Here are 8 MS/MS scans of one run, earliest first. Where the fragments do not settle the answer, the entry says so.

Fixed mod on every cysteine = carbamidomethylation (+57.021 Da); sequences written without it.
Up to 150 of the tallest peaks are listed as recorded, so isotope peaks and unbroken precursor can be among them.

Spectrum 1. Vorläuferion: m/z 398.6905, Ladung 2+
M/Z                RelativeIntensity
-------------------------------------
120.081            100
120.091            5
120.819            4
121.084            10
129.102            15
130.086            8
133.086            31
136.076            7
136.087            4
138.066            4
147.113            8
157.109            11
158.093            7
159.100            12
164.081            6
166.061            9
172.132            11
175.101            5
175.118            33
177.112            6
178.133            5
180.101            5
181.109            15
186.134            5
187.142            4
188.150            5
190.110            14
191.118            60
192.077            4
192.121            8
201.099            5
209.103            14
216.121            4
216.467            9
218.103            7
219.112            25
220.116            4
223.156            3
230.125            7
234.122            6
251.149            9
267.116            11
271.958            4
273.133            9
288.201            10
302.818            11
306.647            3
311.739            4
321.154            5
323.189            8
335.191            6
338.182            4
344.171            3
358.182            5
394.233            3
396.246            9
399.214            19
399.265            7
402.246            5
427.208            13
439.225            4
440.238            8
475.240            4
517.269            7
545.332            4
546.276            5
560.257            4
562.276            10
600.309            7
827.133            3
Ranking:
  SFSGGWR - 0.50
Peak annotations:
F immonium: 120.08
y1: 175.12
y1-H2O: 157.11
F immonium isotope: 121.08
y5: 562.28
y1-NH3: 158.09
y4: 475.24
y2-NH3: 344.17

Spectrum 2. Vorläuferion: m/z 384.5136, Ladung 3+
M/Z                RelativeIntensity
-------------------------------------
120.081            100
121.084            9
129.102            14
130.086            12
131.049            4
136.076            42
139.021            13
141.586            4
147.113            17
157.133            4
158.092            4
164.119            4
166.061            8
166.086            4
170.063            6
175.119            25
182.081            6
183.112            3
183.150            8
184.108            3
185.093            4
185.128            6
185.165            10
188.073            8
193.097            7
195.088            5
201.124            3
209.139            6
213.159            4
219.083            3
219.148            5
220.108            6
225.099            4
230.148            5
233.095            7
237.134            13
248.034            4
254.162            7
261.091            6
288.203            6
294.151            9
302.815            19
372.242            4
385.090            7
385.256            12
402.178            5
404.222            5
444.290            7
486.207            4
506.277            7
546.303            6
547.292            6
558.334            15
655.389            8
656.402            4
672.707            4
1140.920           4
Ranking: no reliable match

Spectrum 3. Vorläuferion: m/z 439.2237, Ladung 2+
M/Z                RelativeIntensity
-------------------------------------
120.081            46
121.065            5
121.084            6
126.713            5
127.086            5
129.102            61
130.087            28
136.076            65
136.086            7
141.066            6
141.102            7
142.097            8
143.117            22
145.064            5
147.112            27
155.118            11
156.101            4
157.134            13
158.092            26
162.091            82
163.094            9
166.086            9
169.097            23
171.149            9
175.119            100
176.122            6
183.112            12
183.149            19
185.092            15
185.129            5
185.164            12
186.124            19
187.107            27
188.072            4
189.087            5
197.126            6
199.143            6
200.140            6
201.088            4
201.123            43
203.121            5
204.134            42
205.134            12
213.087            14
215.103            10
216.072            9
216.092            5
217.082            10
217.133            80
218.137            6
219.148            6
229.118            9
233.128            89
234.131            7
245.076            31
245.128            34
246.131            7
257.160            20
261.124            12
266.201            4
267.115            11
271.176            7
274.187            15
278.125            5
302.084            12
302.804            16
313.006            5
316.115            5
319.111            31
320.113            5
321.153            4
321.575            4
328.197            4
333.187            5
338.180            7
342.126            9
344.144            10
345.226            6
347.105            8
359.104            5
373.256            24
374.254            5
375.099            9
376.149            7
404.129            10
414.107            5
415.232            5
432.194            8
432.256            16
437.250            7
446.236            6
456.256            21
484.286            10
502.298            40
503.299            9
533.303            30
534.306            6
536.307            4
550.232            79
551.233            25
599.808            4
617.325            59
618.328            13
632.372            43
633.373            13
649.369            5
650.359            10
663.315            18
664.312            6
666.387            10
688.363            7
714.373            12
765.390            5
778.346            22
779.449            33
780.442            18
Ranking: no peptide assigned

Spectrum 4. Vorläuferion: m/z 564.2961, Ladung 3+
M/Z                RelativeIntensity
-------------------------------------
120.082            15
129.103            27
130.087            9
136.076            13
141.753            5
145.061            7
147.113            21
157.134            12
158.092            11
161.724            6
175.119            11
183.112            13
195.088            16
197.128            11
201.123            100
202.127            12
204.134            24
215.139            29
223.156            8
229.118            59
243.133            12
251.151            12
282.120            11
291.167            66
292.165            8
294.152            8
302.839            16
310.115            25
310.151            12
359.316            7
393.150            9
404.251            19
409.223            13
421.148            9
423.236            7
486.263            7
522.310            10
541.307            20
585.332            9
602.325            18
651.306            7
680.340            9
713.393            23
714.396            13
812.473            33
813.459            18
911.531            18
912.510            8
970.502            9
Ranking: no peptide assigned

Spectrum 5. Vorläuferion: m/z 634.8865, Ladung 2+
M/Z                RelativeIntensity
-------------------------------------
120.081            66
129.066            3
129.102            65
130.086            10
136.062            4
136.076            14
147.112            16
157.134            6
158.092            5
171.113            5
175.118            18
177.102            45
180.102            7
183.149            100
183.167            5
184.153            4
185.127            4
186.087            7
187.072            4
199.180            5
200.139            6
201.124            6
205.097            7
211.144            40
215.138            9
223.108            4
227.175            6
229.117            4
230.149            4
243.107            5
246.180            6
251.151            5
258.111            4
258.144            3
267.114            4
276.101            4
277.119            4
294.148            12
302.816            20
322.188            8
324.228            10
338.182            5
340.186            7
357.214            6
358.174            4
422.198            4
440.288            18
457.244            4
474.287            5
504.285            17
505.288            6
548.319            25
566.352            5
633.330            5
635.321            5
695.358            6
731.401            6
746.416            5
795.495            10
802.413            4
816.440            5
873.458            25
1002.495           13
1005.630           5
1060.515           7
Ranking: no reliable match

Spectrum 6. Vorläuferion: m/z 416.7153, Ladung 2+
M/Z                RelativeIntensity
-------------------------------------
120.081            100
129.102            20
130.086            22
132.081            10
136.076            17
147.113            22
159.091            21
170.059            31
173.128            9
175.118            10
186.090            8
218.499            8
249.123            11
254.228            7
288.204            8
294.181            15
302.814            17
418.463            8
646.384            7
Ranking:
  KPEEMAK - 0.30
Peak annotations:
y1: 147.11
y1-NH3: 130.09
y1-H2O: 129.10

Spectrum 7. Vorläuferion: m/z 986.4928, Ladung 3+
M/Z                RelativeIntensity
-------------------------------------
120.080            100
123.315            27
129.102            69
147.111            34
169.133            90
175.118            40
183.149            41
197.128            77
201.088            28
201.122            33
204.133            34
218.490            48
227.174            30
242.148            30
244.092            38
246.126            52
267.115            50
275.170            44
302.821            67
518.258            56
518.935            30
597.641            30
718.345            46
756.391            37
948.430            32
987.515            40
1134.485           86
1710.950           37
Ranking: not identified

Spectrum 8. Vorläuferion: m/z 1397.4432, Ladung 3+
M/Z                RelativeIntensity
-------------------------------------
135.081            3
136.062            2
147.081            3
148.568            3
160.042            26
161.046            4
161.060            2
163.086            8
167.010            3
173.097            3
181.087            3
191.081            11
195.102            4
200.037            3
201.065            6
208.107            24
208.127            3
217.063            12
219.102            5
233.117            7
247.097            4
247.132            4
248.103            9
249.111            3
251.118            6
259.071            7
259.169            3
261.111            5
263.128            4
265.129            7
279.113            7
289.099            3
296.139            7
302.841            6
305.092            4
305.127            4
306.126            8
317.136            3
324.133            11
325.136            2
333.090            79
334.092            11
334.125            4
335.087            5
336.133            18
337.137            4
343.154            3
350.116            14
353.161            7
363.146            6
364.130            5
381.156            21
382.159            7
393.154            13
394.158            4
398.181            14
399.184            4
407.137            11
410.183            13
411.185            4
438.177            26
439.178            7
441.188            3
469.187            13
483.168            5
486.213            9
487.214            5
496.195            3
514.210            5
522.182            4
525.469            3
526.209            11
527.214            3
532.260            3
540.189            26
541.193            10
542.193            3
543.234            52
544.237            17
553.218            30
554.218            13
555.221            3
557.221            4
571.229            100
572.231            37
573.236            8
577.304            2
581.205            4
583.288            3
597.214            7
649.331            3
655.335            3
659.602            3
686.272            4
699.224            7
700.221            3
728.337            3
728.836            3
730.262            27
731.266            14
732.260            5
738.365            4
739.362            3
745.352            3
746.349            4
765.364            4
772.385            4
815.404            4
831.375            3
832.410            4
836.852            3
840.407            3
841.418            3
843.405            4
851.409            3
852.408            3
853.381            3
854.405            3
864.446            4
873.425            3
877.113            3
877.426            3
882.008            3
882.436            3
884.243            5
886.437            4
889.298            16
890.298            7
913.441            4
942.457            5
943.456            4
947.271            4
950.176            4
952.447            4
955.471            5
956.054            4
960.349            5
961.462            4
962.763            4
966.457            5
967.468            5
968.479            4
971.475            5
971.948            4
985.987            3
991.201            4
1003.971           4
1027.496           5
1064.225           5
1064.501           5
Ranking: unidentified

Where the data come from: Organisms in this study: Candida albicans and Proteus mirabilis HI4320. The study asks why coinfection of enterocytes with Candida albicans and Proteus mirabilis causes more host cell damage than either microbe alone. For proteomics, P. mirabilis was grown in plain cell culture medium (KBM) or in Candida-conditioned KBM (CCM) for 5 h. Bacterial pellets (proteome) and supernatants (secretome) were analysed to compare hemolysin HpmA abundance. Recorded for this sample: strain: HI4320; medium: KBM cell culture medium; treatment: none (unconditioned medium); time: 5 h. Digestion of the proteins employed trypsin. The experiment used Q Exactive HF as its mass spectrometer.